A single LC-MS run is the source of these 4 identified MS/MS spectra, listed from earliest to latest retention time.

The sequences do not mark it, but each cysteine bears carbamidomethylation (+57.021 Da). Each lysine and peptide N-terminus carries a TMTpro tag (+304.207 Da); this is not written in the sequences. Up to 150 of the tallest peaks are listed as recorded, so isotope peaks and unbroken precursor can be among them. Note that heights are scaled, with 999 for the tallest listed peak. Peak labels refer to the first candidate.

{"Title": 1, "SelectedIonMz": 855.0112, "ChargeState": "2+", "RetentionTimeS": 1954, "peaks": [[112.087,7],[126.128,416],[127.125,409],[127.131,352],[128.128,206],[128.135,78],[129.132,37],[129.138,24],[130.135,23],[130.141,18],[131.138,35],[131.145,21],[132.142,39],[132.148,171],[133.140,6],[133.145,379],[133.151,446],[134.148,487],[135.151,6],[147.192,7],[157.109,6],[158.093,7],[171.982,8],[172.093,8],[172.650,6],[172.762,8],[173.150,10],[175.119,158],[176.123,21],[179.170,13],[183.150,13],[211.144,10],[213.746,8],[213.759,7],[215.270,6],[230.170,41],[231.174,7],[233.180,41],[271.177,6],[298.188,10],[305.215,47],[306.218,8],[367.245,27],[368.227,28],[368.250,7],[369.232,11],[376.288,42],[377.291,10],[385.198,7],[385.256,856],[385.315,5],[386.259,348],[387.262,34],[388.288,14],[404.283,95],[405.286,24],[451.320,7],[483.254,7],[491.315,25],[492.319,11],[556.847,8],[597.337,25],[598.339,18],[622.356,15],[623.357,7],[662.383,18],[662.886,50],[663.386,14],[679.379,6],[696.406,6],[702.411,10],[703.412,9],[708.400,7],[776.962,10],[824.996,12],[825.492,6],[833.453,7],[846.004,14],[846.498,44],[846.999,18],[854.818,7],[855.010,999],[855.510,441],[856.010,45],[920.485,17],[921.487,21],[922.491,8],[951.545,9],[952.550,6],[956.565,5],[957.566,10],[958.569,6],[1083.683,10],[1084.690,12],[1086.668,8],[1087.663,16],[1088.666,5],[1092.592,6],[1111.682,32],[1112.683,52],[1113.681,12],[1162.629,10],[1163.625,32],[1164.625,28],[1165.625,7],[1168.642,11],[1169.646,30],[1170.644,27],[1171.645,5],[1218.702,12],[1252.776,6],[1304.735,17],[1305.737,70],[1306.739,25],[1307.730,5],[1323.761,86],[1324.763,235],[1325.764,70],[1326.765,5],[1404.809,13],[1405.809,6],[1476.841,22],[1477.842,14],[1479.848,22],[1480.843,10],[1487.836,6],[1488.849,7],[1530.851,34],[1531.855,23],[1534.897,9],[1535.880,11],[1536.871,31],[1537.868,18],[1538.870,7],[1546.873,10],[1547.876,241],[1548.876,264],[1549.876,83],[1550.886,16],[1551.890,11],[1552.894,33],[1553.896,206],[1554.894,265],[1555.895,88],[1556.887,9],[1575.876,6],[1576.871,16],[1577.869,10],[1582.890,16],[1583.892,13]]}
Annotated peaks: 112.087 (imm(R-NH3)) | 126.128 (reporter ion) | 127.125 (reporter ion) | 127.131 (reporter ion) | 128.128 (reporter ion) | 128.135 (reporter ion) | 129.132 (reporter ion) | 129.138 (reporter ion) | 130.135 (reporter ion) | 130.141 (reporter ion) | 131.138 (reporter ion) | 131.145 (reporter ion) | 132.142 (reporter ion) | 132.148 (reporter ion) | 133.140 (reporter ion) | 133.145 (reporter ion) | 133.151 (reporter ion) | 134.148 (reporter ion) | 135.151 (reporter ion) | 157.109 (y1-H2O) | 158.093 (y1-NH3) | 175.119 (y1) | 176.123 (y1+i) | 183.150 (internal PL-CO) | 211.144 (internal PL) | 271.177 (y2-NH3) | 305.215 (intact tag) | 306.218 (intact tag+i) | 367.245 (y3-H2O) | 368.227 (y3-NH3) | 368.250 (y3-H2O+i) | 369.232 (y3-NH3+i) | 376.288 (a1) | 377.291 (a1+i) | 385.256 (y3) | 386.259 (y3+i) | 387.262 (y3+2i) | 404.283 (b1) | 405.286 (b1+i) | 483.254 (y4-NH3) | 491.315 (b2) | 492.319 (b2+i) | 597.337 (y5) | 598.339 (y5+i) | 622.356 (b3) | 623.357 (b3+i) | 662.383 (b7^2) | 662.886 (b7^2+i) | 663.386 (b7^2+2i) | 679.379 (b4) | 702.411 (internal GKPD) | 703.412 (internal GKPD+i) | 708.400 (internal SMGK) | 1083.683 (a5) | 1084.690 (a5+i) | 1086.668 (y7) | 1087.663 (y7+i) | 1088.666 (y7+2i) | 1111.682 (b5) | 1112.683 (b5+i) | 1113.681 (b5+2i) | 1304.735 (y9) | 1305.737 (y9+i) | 1306.739 (y9+2i) | 1323.761 (b7) | 1324.763 (b7+i) | 1325.764 (b7+2i) | 1326.765 (b7+3i)
Proposed sequence: VSMGKPDPLR as its M+1 isotope (99%)
Matched intensity: 62%; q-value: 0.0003; Measured neutral mass: 1708.008 Da (M+1 peak); Stretches of unproven order: P6-D7, P8-L9

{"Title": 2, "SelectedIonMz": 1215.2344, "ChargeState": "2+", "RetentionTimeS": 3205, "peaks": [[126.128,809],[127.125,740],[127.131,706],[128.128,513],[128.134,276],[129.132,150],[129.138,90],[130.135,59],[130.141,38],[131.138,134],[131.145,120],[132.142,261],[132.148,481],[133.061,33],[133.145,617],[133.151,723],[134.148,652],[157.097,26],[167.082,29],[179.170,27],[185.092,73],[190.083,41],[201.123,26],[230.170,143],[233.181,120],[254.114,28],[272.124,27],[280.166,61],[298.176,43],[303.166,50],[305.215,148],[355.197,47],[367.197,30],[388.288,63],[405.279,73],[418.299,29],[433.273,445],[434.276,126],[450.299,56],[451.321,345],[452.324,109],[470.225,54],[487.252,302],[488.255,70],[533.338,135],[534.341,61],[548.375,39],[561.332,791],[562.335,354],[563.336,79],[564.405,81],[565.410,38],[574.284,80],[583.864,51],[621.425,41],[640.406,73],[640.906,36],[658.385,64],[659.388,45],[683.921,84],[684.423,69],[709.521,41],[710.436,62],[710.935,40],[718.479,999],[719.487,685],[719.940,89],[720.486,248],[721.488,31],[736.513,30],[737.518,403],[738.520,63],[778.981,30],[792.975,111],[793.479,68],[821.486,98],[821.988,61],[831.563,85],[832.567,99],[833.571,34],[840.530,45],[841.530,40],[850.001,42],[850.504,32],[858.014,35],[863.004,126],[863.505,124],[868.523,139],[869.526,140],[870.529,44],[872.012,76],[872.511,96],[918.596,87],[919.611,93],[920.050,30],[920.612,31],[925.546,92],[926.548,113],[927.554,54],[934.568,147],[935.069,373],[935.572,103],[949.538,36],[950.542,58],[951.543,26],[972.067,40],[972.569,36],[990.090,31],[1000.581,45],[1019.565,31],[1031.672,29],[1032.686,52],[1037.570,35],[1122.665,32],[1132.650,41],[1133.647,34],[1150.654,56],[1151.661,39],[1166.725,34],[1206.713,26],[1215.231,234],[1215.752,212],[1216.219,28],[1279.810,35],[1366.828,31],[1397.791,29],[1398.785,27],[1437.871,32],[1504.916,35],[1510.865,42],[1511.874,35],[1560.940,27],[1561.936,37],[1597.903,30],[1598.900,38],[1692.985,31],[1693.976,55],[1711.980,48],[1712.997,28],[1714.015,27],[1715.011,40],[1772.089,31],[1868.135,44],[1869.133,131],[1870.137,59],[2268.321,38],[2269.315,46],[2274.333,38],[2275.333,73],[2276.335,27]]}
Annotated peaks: 126.128 (reporter ion) | 127.125 (reporter ion) | 127.131 (reporter ion) | 128.128 (reporter ion) | 128.134 (reporter ion) | 129.132 (reporter ion) | 129.138 (reporter ion) | 130.135 (reporter ion) | 130.141 (reporter ion) | 131.138 (reporter ion) | 131.145 (reporter ion) | 132.142 (reporter ion) | 132.148 (reporter ion) | 133.145 (reporter ion) | 133.151 (reporter ion) | 134.148 (reporter ion) | 254.114 (internal PSS-H2O) | 272.124 (internal PSS) | 280.166 (internal SLP-H2O) | 298.176 (internal SLP) | 305.215 (intact tag) | 355.197 (internal LGPS) | 405.279 (a1) | 433.273 (b1) | 434.276 (b1+i) | 451.321 (y1) | 452.324 (y1+i) | 533.338 (a2) | 534.341 (a2+i) | 561.332 (b2) | 562.335 (b2+i) | 563.336 (b2+2i) | 564.405 (y2) | 565.410 (y2+i) | 621.425 (y3) | 658.385 (b3) | 659.388 (b3+i) | 718.479 (y4) | 719.487 (y4+i) | 720.486 (y4+2i) | 721.488 (y4+3i) | 831.563 (y5) | 832.567 (y5+i) | 833.571 (y5+2i) | 840.530 (a5) | 841.530 (a5+i) | 868.523 (b5) | 869.526 (b5+i) | 870.529 (b5+2i) | 918.596 (y6) | 925.546 (b6) | 926.548 (b6+i) | 927.554 (b6+2i) | 1031.672 (y7)
Proposed sequence: QQPPLGPSSSLLSLPGLK as its M+2 isotope (99%)
Matched intensity: 67%; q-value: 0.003; Measured neutral mass: 2428.454 Da (M+2 peak); Stretches of unproven order: P4-L5, P7-L11

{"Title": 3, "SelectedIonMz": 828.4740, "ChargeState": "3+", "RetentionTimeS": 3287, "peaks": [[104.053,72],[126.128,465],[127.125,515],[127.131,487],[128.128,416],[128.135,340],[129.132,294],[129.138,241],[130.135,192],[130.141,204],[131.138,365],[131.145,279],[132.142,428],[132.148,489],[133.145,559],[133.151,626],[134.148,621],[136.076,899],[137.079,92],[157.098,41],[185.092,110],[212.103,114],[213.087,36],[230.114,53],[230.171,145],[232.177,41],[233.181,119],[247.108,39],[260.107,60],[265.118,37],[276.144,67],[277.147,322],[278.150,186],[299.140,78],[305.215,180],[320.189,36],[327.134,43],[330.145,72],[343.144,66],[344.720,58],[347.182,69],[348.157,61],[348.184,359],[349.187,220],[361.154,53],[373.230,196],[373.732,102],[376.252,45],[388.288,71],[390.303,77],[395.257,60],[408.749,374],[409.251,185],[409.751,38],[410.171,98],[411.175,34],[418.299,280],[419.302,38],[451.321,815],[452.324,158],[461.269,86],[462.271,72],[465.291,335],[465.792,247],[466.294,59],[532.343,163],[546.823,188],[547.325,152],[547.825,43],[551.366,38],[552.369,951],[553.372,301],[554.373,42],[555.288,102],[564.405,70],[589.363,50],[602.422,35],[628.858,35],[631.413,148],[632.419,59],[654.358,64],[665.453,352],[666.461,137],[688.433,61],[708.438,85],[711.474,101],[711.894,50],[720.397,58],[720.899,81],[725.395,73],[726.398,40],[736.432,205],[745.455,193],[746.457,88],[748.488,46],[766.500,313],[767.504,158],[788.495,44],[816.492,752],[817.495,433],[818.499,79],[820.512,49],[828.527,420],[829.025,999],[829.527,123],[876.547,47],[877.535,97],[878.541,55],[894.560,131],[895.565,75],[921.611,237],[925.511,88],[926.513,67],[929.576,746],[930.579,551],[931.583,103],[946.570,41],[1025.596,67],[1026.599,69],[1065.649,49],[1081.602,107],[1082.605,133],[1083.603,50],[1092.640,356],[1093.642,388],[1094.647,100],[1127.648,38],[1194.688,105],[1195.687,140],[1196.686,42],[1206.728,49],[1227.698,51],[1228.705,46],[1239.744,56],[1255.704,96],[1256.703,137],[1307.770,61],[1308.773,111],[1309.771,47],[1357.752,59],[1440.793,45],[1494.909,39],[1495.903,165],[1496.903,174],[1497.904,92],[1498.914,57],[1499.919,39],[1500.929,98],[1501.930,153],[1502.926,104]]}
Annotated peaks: 104.053 (imm(M)) | 126.128 (reporter ion) | 127.125 (reporter ion) | 127.131 (reporter ion) | 128.128 (reporter ion) | 128.135 (reporter ion) | 129.132 (reporter ion) | 129.138 (reporter ion) | 130.135 (reporter ion) | 130.141 (reporter ion) | 131.138 (reporter ion) | 131.145 (reporter ion) | 132.142 (reporter ion) | 132.148 (reporter ion) | 133.145 (reporter ion) | 133.151 (reporter ion) | 134.148 (reporter ion) | 136.076 (imm(Y)) | 137.079 (imm(Y)+i) | 157.098 (internal VG) | 212.103 (internal QT-H2O) | 230.114 (internal QT) | 247.108 (internal YT-H2O) | 260.107 (internal MQ) | 265.118 (internal YT) | 299.140 (internal YY-CO) | 305.215 (intact tag) | 327.134 (internal YY) | 343.144 (internal TMQ-H2O) | 361.154 (internal TMQ) | 390.303 (a1) | 418.299 (b1) | 419.302 (b1+i) | 451.321 (y1) | 452.324 (y1+i) | 532.343 (b2) | 552.369 (y2) | 553.372 (y2+i) | 554.373 (y2+2i) | 631.413 (b3) | 632.419 (b3+i) | 665.453 (y3) | 666.461 (y3+i) | 688.433 (b4) | 745.455 (b5) | 746.457 (b5+i) | 748.488 (y4-H2O) | 766.500 (y4) | 767.504 (y4+i) | 788.495 (a6) | 816.492 (b6) | 817.495 (b6+i) | 818.499 (b6+2i) | 876.547 (y5-H2O) | 877.535 (y5-NH3) | 878.541 (y5-NH3+i) | 894.560 (y5) | 895.565 (y5+i) | 929.576 (b7) | 930.579 (b7+i) | 931.583 (b7+2i) | 1025.596 (y6) | 1026.599 (y6+i) | 1092.640 (b8) | 1093.642 (b8+i) | 1094.647 (b8+2i) | 1227.698 (y8) | 1228.705 (y8+i) | 1255.704 (b9) | 1256.703 (b9+i)
Proposed sequence: LNVGGALYYTTMQTLTK as its M+1 isotope (99%)
Matched intensity: 65%; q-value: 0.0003; Measured neutral mass: 2482.400 Da (M+1 peak); Stretches of unproven order: none

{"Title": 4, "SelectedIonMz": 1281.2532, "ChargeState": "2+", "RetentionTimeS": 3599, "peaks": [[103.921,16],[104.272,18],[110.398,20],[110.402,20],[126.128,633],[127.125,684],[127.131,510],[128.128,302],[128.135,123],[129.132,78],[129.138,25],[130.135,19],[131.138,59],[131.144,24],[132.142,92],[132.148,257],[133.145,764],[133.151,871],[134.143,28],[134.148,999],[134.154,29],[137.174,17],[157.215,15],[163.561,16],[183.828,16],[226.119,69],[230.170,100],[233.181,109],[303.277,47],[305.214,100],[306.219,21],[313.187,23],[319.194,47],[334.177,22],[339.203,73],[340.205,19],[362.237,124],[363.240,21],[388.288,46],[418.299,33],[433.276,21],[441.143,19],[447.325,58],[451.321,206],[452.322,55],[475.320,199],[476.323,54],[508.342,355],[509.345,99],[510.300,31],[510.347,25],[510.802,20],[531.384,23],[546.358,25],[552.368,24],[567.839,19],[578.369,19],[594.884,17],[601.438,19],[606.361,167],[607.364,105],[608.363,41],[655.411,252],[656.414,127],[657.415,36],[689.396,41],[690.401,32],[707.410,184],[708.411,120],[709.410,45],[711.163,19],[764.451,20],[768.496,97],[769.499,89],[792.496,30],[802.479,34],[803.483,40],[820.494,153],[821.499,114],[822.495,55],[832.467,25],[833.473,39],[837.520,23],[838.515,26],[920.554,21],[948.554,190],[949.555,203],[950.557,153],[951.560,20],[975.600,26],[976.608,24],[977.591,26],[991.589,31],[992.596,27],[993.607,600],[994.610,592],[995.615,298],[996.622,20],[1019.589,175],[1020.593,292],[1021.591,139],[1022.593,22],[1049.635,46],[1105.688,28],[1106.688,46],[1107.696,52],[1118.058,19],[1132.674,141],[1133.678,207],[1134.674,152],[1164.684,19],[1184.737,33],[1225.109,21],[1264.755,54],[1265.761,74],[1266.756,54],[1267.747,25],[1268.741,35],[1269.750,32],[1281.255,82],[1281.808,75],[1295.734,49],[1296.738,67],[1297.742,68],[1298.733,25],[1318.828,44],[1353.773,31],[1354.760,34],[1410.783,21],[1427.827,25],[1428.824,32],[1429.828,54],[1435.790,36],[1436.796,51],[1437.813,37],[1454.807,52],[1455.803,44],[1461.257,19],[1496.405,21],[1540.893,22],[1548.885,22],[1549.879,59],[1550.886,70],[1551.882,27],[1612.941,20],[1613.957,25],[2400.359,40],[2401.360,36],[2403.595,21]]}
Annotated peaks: 126.128 (reporter ion) | 127.125 (reporter ion) | 127.131 (reporter ion) | 128.128 (reporter ion) | 128.135 (reporter ion) | 129.132 (reporter ion) | 129.138 (reporter ion) | 130.135 (reporter ion) | 131.138 (reporter ion) | 131.144 (reporter ion) | 132.142 (reporter ion) | 132.148 (reporter ion) | 133.145 (reporter ion) | 133.151 (reporter ion) | 134.143 (reporter ion) | 134.148 (reporter ion) | 134.154 (reporter ion) | 226.119 (internal PQ) | 305.214 (intact tag) | 306.219 (intact tag+i) | 313.187 (internal LQA) | 334.177 (internal LYG) | 339.203 (internal IPQ) | 340.205 (internal IPQ+i) | 362.237 (b1) | 363.240 (b1+i) | 447.325 (a2) | 451.321 (y1) | 452.322 (y1+i) | 475.320 (b2) | 476.323 (b2+i) | 508.342 (y2) | 509.345 (y2+i) | 510.347 (y2+2i) | 578.369 (a3) | 606.361 (b3) | 607.364 (b3+i) | 608.363 (b3+2i) | 655.411 (y3) | 656.414 (y3+i) | 657.415 (y3+2i) | 689.396 (b4-H2O) | 690.401 (b4-H2O+i) | 707.410 (b4) | 708.411 (b4+i) | 709.410 (b4+2i) | 768.496 (y4) | 769.499 (y4+i) | 792.496 (a5) | 802.479 (b5-H2O) | 803.483 (b5-H2O+i) | 820.494 (b5) | 821.499 (b5+i) | 822.495 (b5+2i) | 920.554 (a6) | 948.554 (b6) | 949.555 (b6+i) | 950.557 (b6+2i) | 951.560 (b6+3i) | 991.589 (a7) | 992.596 (a7+i) | 993.607 (y6) | 994.610 (y6+i) | 995.615 (y6+2i) | 996.622 (y6+3i) | 1019.589 (b7) | 1020.593 (b7+i) | 1021.591 (b7+2i) | 1022.593 (b7+3i) | 1106.688 (y7) | 1107.696 (y7+i) | 1132.674 (b8) | 1133.678 (b8+i) | 1134.674 (b8+2i) | 1264.755 (y9) | 1265.761 (y9+i) | 1266.756 (y9+2i) | 1267.747 (a9) | 1268.741 (a9+i) | 1269.750 (a9+2i) | 1295.734 (b9) | 1296.738 (b9+i) | 1297.742 (b9+2i) | 1427.827 (y10) | 1428.824 (y10+i) | 1429.828 (y10+2i) | 1435.790 (b11-H2O) | 1436.796 (b11-H2O+i) | 1548.885 (b12-H2O) | 1549.879 (b12-H2O+i) | 1550.886 (b12-H2O+2i) | 1551.882 (b12-H2O+3i)
Proposed sequence: GLMTLQALYGTIPQIFGK as its M+2 isotope (99%)
Matched intensity: 88%; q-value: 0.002; Measured neutral mass: 2560.492 Da (M+2 peak); Stretches of unproven order: G10-T11, P13-Q14

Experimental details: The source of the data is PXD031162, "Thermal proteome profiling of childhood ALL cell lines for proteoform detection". Taxonomy: Homo sapiens. The sample: material: cells; health: childhood B cell precursor acute lymphoblastic leukemia; extract: soluble protein after heat treatment; fraction: 56. The enzyme used for digestion was trypsin. Measured on Q Exactive HF (HCD).